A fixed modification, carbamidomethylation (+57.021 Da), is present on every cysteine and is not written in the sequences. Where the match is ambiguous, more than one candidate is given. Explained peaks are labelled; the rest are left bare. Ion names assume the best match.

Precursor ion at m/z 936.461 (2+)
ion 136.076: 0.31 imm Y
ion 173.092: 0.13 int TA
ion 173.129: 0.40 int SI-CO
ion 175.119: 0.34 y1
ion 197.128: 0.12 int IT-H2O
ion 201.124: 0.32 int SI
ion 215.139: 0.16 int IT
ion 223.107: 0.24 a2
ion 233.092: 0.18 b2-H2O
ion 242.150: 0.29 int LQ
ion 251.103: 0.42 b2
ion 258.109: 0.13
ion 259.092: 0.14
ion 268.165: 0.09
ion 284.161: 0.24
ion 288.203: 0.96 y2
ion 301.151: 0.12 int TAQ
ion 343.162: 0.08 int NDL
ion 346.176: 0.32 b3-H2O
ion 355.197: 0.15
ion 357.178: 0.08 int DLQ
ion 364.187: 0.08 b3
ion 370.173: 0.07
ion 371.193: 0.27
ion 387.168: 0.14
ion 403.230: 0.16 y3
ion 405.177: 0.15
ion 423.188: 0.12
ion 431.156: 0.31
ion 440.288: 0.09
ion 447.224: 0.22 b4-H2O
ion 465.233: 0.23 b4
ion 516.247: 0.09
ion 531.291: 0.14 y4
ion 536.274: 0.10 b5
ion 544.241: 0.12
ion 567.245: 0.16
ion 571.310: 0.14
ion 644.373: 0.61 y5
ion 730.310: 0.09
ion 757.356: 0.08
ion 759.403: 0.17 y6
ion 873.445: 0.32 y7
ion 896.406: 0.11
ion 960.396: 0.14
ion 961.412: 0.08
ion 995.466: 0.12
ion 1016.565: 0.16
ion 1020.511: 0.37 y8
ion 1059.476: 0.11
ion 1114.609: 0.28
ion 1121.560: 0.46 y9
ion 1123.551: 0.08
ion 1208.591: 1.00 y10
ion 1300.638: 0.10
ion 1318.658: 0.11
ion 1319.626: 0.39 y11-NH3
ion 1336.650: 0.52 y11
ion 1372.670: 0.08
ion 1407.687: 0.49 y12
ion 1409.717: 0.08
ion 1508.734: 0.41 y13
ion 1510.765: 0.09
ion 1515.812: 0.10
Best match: YSITAQSTFNDLQDLR (prob. 0.99)
Molecular formula: C81H126N22O29
Calculated mass: 1870.9061 Da
Matched intensity: 70%
Bond coverage: 14 of 15
Precursor neutral mass: 1870.907 Da
Residues the ladder does not order: Y1-S2

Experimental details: The sample material stems from Homo sapiens. Sample conditions: clinical group: histologically normal; time: adult; material: monocytes; extract: basic reversed-phase peptide fractionation; method: basic reversed-phase fractionation, LTQ Orbitrap Elite; fraction: 12. Fragmentation: HCD.